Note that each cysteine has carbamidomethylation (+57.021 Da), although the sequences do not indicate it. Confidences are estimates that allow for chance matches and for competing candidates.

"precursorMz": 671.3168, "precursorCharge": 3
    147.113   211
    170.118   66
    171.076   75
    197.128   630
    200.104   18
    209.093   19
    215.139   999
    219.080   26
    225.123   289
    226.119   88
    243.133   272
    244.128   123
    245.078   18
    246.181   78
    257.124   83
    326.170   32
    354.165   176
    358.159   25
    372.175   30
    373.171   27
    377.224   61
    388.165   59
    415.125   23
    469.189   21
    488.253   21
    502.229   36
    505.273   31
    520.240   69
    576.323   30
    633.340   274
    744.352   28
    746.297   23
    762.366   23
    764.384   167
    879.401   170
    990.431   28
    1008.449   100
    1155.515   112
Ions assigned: 147.113 -> y1, 246.181 -> y2, 377.224 -> y3, 505.273 -> y4, 576.323 -> y5, 633.340 -> y6, 764.384 -> y7, 879.401 -> y8, 1008.449 -> y9, 1155.515 -> y10, 243.133 -> b2, 372.175 -> b3, 488.253 -> y4-NH3, 990.431 -> y9-H2O, 225.123 -> b2-H2O, 354.165 -> b3-H2O, 215.139 -> a2, 200.104 -> internal AQ, 244.128 -> internal DK, 245.078 -> internal ED, 257.124 -> internal GAQ, 358.159 -> internal LED, 373.171 -> internal EDK, 388.165 -> internal MGAQ, 520.240 -> internal EDKF
Best match: EIELEDKFEN[+0.9840]MGAQMVK, probability 99%
PTMs: deamidation on N10
Elemental formula: C86H138N20O31S2
Monoisotopic mass: 2010.9278 Da
Precursor error: +0.4 ppm
Bonds covered: 12 of 16
Protein: Chaperonin GroEL (groEL, P0A6F7)
Residues: 59-75
Organism: Escherichia coli
Neutral mass: 2010.929 Da
Order taken from the database: E1-I2, L4-K7

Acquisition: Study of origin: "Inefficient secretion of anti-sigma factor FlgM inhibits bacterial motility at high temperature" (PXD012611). Species of origin: Escherichia coli. Experimental condition: run type: fraction series; material: cells; pool: peptides of all growth temperatures (37°C and 42°C); extract: high pH reversed-phase peptide fraction. The protein sample was treated with trypsin for digestion. Spectra were acquired on Q Exactive.